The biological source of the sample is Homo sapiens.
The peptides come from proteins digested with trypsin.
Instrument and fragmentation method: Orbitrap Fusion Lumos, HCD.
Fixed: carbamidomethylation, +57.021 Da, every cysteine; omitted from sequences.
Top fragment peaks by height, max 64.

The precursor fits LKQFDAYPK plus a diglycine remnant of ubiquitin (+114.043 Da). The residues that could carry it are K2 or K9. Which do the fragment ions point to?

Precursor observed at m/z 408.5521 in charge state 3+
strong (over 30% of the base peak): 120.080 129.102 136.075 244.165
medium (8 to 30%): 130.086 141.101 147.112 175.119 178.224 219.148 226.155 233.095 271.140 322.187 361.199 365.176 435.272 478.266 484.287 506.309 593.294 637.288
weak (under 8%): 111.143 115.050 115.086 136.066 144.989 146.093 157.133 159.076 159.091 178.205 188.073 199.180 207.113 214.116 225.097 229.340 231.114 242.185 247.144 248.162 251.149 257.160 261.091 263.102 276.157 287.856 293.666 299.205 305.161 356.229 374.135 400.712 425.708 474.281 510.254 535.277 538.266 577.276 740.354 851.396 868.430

A fit to y1+ at 147.112, y2+ at 244.165 and b3+ at 484.287 is obtained with K2 and not with K9. The peptide is LK[GG]QFDAYPK; the site is K2.

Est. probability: 99%
Fragment ions: immonium F (120.080), y1-H2O+ (129.102), y1-NH3+ (130.086), immonium Y (136.075), y1+ (147.112), y2-H2O+ (226.155), y2+ (244.165), internal FD (263.102), b2+ (356.229), y7-H2O++ (425.708), y4+ (478.266), b3+ (484.287), y5+ (593.294), y6+ (740.354), y7-NH3+ (851.396)